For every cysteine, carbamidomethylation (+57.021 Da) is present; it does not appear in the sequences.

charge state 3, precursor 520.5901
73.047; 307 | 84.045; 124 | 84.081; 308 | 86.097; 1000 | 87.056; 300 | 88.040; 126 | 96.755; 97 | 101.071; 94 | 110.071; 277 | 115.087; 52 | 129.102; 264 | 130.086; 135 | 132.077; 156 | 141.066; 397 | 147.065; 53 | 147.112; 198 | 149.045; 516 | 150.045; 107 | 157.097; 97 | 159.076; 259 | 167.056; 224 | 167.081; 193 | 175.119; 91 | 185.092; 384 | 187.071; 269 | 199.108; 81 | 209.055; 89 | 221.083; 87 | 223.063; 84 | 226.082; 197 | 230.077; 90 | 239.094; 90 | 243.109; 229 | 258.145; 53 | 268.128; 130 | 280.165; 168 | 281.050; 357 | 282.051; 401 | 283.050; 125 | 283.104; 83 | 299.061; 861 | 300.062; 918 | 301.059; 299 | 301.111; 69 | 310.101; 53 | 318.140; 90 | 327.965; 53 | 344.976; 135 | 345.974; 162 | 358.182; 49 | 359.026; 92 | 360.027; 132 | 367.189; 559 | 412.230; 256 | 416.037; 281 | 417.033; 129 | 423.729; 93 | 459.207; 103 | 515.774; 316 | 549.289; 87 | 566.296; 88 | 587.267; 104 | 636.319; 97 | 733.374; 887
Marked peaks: 147.112 is y1 +K; 412.230 is y3 +HQ; 549.289 is y4 +H; 636.319 is y5 +S; 733.374 is y6 +P; 367.189 is y6 2+; 423.729 is y7 2+ +I; 515.774 is y9 2+ +PS; 566.296 is y10 2+ +T; 187.071 is b2 +AD; 301.111 is b3 +N; 129.102 is y1-H2O; 130.086 is y1-NH3; 258.145 is y2-NH3; 358.182 is y6-H2O 2+; 283.104 is b3-H2O; 159.076 is a2; 459.207 is internal PSHH; 587.267 is internal PSHHQ; 84.045 is Imm-Q-NH3; 84.081 is Imm-K-NH3; 86.097 is Imm-L/I; 87.056 is Imm-N; 88.040 is Imm-D; 101.071 is Imm-Q; 110.071 is Imm-H
Top hit: ADNQTPSIPSHHQK - 99%
Formula: C65H102N22O23
Theoretical neutral mass: 1558.7488 Da
Precursor mass error: -0.2 ppm
Matched intensity: 44%
Cleavages seen: 10 of 13
Precursor neutral mass: 1558.748 Da

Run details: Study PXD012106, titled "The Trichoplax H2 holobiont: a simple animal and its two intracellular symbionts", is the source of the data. Sample source (organism): Trichoplax sp. H2. Sample conditions: material: whole animals. The proteins underwent trypsin digestion. Fragmentation by HCD; spectra measured on Q Exactive.